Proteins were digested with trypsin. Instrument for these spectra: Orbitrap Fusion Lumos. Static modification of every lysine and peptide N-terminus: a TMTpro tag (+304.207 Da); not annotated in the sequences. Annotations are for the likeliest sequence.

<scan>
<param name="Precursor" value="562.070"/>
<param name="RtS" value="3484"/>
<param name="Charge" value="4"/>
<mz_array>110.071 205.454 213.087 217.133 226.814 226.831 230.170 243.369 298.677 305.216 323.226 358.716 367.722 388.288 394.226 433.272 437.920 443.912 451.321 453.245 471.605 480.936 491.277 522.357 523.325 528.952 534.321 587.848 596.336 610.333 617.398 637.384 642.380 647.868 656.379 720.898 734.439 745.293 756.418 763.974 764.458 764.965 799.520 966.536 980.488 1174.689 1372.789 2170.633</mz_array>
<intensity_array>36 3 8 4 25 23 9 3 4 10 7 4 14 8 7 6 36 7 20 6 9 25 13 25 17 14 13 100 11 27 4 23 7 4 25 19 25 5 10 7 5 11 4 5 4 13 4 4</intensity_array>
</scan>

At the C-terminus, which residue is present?
It is lysine (K).

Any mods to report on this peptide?
The answer is no.

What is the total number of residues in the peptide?
Residue count: 14.

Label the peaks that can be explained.
451.32 y1 +K | 522.36 y2 +A | 637.38 y3 +D | 734.44 y4 +P | 367.72 y4 2+ | 523.33 b6 2+ | 1174.69 b7 +E | 587.85 b7 2+ | 656.38 b8 2+ +H | 437.92 b8 3+ | 720.90 b9 2+ +E | 480.94 b9 3+ | 756.42 b10 2+ +A | 358.72 y4-H2O 2+ | 647.87 b8-NH3 2+ | 213.09 int PD | 110.07 Imm-H | 305.22 tag ion

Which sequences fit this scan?
#1 RTAWLLEHEAPDAK, secure

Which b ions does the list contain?
b6, b7, b8, b9 and b10.

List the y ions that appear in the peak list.
y1, y2, y3 and y4.